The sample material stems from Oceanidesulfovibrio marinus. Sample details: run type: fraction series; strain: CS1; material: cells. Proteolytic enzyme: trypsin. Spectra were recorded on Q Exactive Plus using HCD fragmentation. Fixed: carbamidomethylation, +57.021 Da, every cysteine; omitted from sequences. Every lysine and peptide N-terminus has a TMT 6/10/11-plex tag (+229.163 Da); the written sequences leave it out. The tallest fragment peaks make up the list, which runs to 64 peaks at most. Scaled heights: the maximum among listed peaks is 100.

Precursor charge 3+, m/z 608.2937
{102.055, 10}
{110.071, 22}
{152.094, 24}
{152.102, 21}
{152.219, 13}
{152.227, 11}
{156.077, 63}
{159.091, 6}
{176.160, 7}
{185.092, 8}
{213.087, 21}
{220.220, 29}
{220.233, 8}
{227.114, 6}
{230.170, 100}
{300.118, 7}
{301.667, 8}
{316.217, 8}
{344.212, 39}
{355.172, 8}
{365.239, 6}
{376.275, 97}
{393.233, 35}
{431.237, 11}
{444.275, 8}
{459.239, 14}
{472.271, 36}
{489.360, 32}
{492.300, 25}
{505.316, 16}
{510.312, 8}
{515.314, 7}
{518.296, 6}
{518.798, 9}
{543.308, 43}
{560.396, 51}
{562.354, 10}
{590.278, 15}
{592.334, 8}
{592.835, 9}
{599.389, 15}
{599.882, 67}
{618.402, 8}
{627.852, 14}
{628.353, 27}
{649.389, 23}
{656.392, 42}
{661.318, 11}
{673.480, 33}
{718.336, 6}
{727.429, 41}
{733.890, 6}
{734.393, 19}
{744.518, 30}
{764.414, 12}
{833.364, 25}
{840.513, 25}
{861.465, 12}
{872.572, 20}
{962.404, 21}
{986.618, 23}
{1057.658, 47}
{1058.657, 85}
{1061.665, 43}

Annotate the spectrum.
376.275 y1 +K, 562.354 y2 +W, 649.389 y3 +S, 764.414 y4 +D, 861.465 y5 +P, 431.237 y5(2+), 344.212 b1 +N, 459.239 b2 +D, 590.278 b3 +M, 661.318 b4 +A, 718.336 b5 +G, 833.364 b6 +D, 962.404 b7 +E, 316.217 a1, 300.118 internal-PDS, 102.055 E immonium, 159.091 W immonium, 230.170 intact tag

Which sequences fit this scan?
1) NDMAGDEPDSWK, probability 99%
Probable co-eluting peptide: NQALALK (2+), giving 472.271 b2, 489.360 y2, 543.308 b3, 560.396 y3, 656.392 b4, 673.480 y4, 727.429 b5, 744.518 y5, 840.513 b6, 872.572 y6